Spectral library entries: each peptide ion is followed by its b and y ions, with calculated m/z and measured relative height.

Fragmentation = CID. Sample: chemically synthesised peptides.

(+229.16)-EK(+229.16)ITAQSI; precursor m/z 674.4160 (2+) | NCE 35
359.213		11 b1+
465.805		19 b4++
501.323		27 b5++
565.353		100 b6++
608.869		66 b7++
716.471		5 b2+
829.555		7 b3+
930.602		6 b4+
989.619		7 y7+
1001.640		11 b5+
1129.698		3 b6+

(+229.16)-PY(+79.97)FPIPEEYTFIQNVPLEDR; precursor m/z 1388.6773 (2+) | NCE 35
570.253		10 b2+
629.325		42 y5+
717.321		32 b3+
728.394		12 y6+
812.404		1 y13++
814.374		7 b4+
842.437		9 y7+
927.458		99 b5+
970.495		22 y8+
981.994		1 y16++
1030.520		4 y17++
1083.579		17 y9+
1104.055		6 y18++
1153.553		14 b7+
1225.569		2 y19++
1230.648		19 y10+
1282.596		17 b8+
1331.695		31 y11+
1445.659		11 b9+
1494.759		11 y12+
1546.707		3 b10+
1623.801		10 y13+
1693.775		2 b11+
1752.844		3 y14+
1806.859		18 b12+
1849.897		100 y15+
1934.918		6 b13+
1962.981		5 y16+

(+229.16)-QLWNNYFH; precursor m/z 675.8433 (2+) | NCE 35
303.145		21 y2+
358.229		8 b1+
466.208		6 y3+
471.313		11 b2+
580.251		6 y4+
657.392		13 b3+
694.294		4 y5+
771.435		9 b4+
880.374		6 y6+
885.478		30 b5+
993.458		6 y7+
1048.541		58 b6+
1195.610		100 b7+

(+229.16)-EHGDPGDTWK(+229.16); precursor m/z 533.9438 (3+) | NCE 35
248.639		7 b2++
277.150		3 b3++
281.681		3 y2++
332.205		6 y3++
334.664		27 b4++
359.213		5 b1+
376.276		72 y1+
383.190		5 b5++
389.718		2 y4++
411.701		16 b6++
418.229		2 y5++
466.756		83 y6++
469.214		65 b7++
496.272		12 b2+
519.738		55 b8++
524.269		13 y7++
553.293		6 b3+
562.355		60 y2+
612.778		17 b9++
621.309		3 y9++
663.403		42 y3+
668.320		100 b4+
765.373		1 b5+
778.430		8 y4+
822.394		3 b6+
835.451		5 y5+
932.504		7 y6+
937.421		6 b7+
1038.469		3 b8+

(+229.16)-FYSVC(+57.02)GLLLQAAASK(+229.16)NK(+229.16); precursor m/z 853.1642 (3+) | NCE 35
376.276		28 y1+
377.239		28 b1+
424.292		7 y3++
467.808		13 y4++
490.319		29 y2+
503.326		13 y5++
538.845		28 y6++
540.302		30 b2+
574.364		25 y7++
627.334		33 b3+
638.393		27 y8++
694.935		40 y9++
726.402		33 b4+
751.477		31 y10++
808.019		14 y11++
836.530		35 y12++
886.433		22 b5+
916.545		58 y13++
934.609		73 y4+
943.455		67 b6+
966.079		16 y14++
1005.646		69 y5+
1009.595		54 y15++
1034.587		33 b15++
1056.539		86 b7+
1076.683		68 y6+
1091.608		100 b16++
1147.720		54 y7+
1169.623		63 b8+
1275.779		30 y8+
1282.707		24 b9+
1388.863		17 y9+
1410.765		11 b10+
1481.802		6 b11+
1501.947		4 y10+
1552.839		6 b12+
1623.877		5 b13+

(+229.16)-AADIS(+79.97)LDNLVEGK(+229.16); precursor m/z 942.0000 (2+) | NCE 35
301.207		7 b1+
372.244		9 b2+
376.276		19 y1+
433.297		31 y2+
444.771		2 y6++
487.271		100 b3+
502.285		9 y7++
558.827		17 y8++
562.340		24 y3+
600.355		21 b4+
642.326		4 y9++
661.408		31 y4+
698.868		10 y10++
756.381		2 y11++
767.354		4 b5+
774.492		14 y5+
791.900		3 y12++
880.438		10 b6+
888.535		98 y6+
995.465		28 b7+
1003.562		28 y7+
1109.508		7 b8+
1116.646		33 y8+
1222.592		8 b9+
1283.645		15 y9+
1321.660		9 b10+
1396.729		18 y10+
1450.703		10 b11+
1507.724		5 b12+
1511.756		2 y11+
1582.793		2 y12+

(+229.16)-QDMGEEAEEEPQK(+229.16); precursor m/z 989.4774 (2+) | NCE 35
358.229		7 b1+
376.276		22 y1+
473.256		31 b2+
601.387		100 y3+
604.296		5 b3+
661.318		17 b4+
730.430		22 y4+
790.360		38 b5+
859.472		18 y5+
919.403		36 b6+
990.440		2 b7+
1059.552		25 y7+
1119.483		17 b8+
1188.595		6 y8+
1248.525		30 b9+
1317.637		7 y9+
1374.659		15 y10+
1377.568		89 b10+
1474.620		1 b11+
1505.699		27 y11+
1602.679		13 b12+
1620.726		19 y12+

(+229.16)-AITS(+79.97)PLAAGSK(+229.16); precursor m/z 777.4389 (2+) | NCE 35
301.207		9 b1+
331.705		9 y5++
376.276		39 y1+
414.291		14 b2+
463.308		4 y2+
515.339		9 b3+
520.329		16 y3+
570.797		3 y9++
591.366		22 y4+
662.403		18 y5+
682.337		6 b4+
872.540		100 y7+
892.474		10 b6+
963.511		11 b7+
1034.548		8 b8+
1039.539		3 y8+
1091.570		4 b9+
1140.586		7 y9+
1178.602		11 b10+
1253.670		3 y10+

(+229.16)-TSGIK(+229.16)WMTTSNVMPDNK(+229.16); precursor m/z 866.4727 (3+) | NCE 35
331.218		1 b1+
351.703		1 y4++
376.276		4 y1+
473.310		8 b5++
475.271		2 b3+
490.319		27 y2+
566.350		6 b6++
588.355		3 b4+
605.346		4 y3+
617.819		3 y9++
631.870		13 b7++
668.342		2 y10++
682.394		7 b8++
702.398		51 y4+
732.918		7 b9++
733.863		6 y11++
776.434		12 b10++
826.902		2 y12++
833.439		100 y5+
882.990		59 b12++
932.507		6 y6+
945.613		2 b5+
948.510		51 b13++
997.036		1 b14++
1005.531		3 y13++
1046.550		6 y7+
1054.550		23 b15++
1090.584		2 y15++
1111.571		3 b16++
1131.693		2 b6+
1133.582		6 y8+
1134.100		5 y16++
1234.630		4 y9+
1262.733		2 b7+
1335.678		3 y10+
1363.781		1 b8+
1466.718		1 y11+
1896.012		1 b13+

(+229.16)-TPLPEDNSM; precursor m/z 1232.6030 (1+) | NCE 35
428.271		1 b2+
541.355		30 b3+
638.407		1 b4+
692.256		56 y6+
767.450		11 b5+
805.340		3 y7+
882.477		100 b6+
902.392		57 y8+
996.520		15 b7+
1083.552		13 b8+

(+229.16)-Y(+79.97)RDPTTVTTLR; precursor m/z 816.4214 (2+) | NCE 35
471.718		23 b5++
473.200		6 b1+
490.298		6 y4+
571.776		2 b7++
580.325		1 y10++
589.367		5 y5+
629.301		5 b2+
672.824		5 b9++
690.414		5 y6+
729.366		2 b10++
744.328		90 b3+
791.462		3 y7+
841.381		2 b4+
888.515		100 y8+
1003.542		5 y9+
1142.544		4 b7+
1159.643		8 y10+
1457.724		6 b10+